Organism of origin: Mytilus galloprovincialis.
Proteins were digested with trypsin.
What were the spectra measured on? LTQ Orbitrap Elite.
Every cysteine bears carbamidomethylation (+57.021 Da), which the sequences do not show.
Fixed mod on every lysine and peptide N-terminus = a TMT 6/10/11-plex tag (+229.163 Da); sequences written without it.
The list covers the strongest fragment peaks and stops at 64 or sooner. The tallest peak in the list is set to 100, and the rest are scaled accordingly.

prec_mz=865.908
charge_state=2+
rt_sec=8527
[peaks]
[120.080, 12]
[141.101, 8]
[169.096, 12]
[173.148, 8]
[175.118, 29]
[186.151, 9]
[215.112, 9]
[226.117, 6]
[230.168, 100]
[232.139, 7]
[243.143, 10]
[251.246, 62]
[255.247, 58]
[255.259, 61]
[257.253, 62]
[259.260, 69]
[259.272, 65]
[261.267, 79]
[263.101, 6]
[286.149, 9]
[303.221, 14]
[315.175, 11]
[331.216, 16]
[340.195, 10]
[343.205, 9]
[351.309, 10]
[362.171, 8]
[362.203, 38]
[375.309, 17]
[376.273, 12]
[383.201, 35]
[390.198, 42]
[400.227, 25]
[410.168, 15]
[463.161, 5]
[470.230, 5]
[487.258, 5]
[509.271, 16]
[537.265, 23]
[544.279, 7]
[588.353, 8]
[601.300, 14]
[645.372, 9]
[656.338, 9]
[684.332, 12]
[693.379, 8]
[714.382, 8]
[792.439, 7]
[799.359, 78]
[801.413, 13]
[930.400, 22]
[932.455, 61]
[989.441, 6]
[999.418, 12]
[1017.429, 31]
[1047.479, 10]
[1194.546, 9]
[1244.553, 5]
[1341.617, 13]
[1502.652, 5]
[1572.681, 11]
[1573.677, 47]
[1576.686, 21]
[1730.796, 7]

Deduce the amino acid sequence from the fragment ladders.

The 2+ precursor at m/z 865.908 corresponds to a neutral mass of 1729.801 Da.

y ions in order from the C-terminus, measured from water plus a proton (19.018):
y1 175.118: +156.100 = R
y2 232.139: +57.021 = G
y4 400.227: +168.088 = perhaps A + P (order unknown)
y5 487.258: +87.031 = S
y6 544.279: +57.021 = G
y7 601.300: +57.021 = G
y8 714.382: +113.082 = L/I
y9 801.413: +87.031 = S
y10 932.455: +131.042 = M
y11 1047.479: +115.024 = D
y12 1194.546: +147.067 = F
y13 1341.617: +147.071 = F
How far from the last y ion to MH+? 389.19 = C(+57.02) with the terminal +229.16

b ladder from the N-terminus, baseline proton = 1.007:
b1 390.198: +389.191 = C(+57.02) with the terminal +229.16
b2 537.265: +147.067 = F
b3 684.332: +147.067 = F
b4 799.359: +115.027 = D
b5 930.400: +131.041 = M
b6 1017.429: +87.029 = S
b 1244.553: +227.124 = perhaps A + R, or L/I + N, or Q + V (order unknown)

Combined: CFFDMSLGGS{168.088}GR. These steps give only the mass of each gap. Mass does not tell L from I, so L stands for either.

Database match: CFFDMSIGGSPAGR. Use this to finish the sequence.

PA accounts for the 168.088 gap (calc. 168.090).
Calculated mass 1729.812 Da; observed 1729.801 Da.

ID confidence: secure, 99%
Assignments: {"175.118": "y1", "232.139": "y2", "400.227": "y4", "487.258": "y5", "544.279": "y6", "601.300": "y7", "714.382": "y8", "801.413": "y9", "932.455": "y10", "1047.479": "y11", "1194.546": "y12", "1341.617": "y13", "390.198": "b1", "537.265": "b2", "684.332": "b3", "799.359": "b4", "930.400": "b5", "1017.429": "b6", "1244.553": "b9", "215.112": "y2-NH3", "286.149": "y3-NH3", "383.201": "y4-NH3", "470.230": "y5-NH3", "999.418": "b6-H2O", "362.203": "a1", "509.271": "a2", "656.338": "a3", "989.441": "a6", "1730.796": "precursor", "226.117": "internal PAG", "410.168": "internal FFD", "120.080": "immonium F", "230.168": "cleaved tag"}